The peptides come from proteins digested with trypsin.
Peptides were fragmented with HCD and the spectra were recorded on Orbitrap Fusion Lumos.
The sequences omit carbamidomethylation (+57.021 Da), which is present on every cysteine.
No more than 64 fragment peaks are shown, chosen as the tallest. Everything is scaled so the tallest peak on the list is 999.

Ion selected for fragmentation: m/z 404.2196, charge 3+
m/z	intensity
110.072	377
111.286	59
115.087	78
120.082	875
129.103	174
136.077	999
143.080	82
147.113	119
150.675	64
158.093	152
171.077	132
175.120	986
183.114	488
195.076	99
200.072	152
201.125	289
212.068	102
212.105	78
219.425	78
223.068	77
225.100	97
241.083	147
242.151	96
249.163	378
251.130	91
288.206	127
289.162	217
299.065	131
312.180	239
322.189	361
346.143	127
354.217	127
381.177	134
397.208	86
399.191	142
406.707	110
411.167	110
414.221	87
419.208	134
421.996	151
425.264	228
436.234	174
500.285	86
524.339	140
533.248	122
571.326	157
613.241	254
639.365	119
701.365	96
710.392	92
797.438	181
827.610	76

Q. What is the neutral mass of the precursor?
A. It comes to 1209.637 Da, via (m/z − 1.00728) × 3.

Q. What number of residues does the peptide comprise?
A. It contains 10 residues.

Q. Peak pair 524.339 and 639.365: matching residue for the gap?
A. The residue matching the gap of 115.026 is asparagine (N) with deamidation, residue mass 115.027.

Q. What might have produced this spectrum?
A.
1. YIHSAN[Deamidated]VLHR, 99%

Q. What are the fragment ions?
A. 110.072 [imm. H]; 136.077 [imm. Y]; 158.093 [y1-NH3+]; 175.120 [y1+]; 249.163 [a2+]; 251.130 [b4++]; 312.180 [y2+]; 411.167 [internal-HSAN[Deamidated]]; 414.221 [b3+]; 425.264 [y3+]; 524.339 [y4+]; 639.365 [y5+]; 710.392 [y6+]; 797.438 [y7+]

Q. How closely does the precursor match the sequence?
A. m/z calculated: 404.2158. Resulting error: +9.5 ppm.

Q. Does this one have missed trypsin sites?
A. No, none.

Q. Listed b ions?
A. b3 and b4.